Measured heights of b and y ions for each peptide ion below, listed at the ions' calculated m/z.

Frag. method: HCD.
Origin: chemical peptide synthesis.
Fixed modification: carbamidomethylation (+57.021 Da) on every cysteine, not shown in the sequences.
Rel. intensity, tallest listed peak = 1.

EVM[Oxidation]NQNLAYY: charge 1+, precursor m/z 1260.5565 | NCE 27
> 229.118 0.029 b2
> 345.145 0.058 y2
> 376.154 0.257 b3
> 416.182 0.018 y3
> 490.197 0.235 b4
> 618.255 0.609 b5
> 732.298 0.446 b6
> 845.382 1.000 b7
> 885.410 0.024 y7
> 916.419 0.676 b8
> 1079.483 0.261 b9

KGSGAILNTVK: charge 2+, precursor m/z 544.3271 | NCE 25
> 147.113 0.541 y1
> 186.124 0.150 b2
> 246.181 0.178 y2
> 273.156 0.047 b3
> 330.177 0.027 b4
> 347.229 0.089 y3
> 371.216 0.025 b8²⁺
> 401.214 0.074 b5
> 421.740 0.260 b9²⁺
> 461.272 0.118 y4
> 471.274 0.031 b10²⁺
> 514.298 0.138 b6
> 574.356 0.196 y5
> 627.382 0.114 b7
> 687.440 0.136 y6
> 741.425 0.120 b8
> 758.477 0.054 y7
> 815.499 0.104 y8
> 842.473 0.338 b9
> 902.531 0.262 y9
> 941.541 0.443 b10
> 959.552 1.000 y10

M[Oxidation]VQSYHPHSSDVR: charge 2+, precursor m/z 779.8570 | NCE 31
> 175.119 0.090 y1
> 247.111 0.083 b2
> 274.187 1.000 y2
> 375.170 0.108 b3
> 389.214 0.027 y3
> 462.202 0.047 b4
> 467.728 0.036 y8²⁺
> 563.278 0.084 y5
> 625.265 0.038 b5
> 656.805 0.090 y11²⁺
> 700.337 0.078 y6
> 762.324 0.220 b6
> 797.390 0.939 y7
> 934.449 0.244 y8
> 996.436 0.041 b8
> 1097.512 0.071 y9
> 1184.544 0.166 y10
> 1285.527 0.218 b11
> 1312.603 0.077 y11